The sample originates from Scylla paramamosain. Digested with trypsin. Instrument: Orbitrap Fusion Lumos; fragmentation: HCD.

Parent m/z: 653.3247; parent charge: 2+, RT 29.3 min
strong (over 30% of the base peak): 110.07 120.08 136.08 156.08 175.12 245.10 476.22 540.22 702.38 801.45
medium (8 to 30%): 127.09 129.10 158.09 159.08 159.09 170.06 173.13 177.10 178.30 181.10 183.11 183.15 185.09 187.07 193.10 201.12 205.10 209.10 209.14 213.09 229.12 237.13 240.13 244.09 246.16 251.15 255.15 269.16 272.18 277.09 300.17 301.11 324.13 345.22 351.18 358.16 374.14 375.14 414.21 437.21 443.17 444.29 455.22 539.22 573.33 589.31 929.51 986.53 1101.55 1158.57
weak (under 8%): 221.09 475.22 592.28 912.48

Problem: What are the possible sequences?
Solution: {"FGN(+0.98)GQVEEVVAR": 0.99}

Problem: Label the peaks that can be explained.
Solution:
ion	m/z
immonium F	120.08
y1-NH3	158.09
y1	175.12
a2	177.10
b2	205.10
y2	246.16
internal N(+0.98)GQ	301.11
y3	345.22
internal VEE	358.16
y4	444.29
y5	573.33
y6	702.38
y7	801.45
y8-NH3	912.48
y8	929.51
y9	986.53
y10	1101.55
y11	1158.57

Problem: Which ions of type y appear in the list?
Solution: y1, y2, y3, y4, y5, y6, y7, y8, y9, y10 and y11.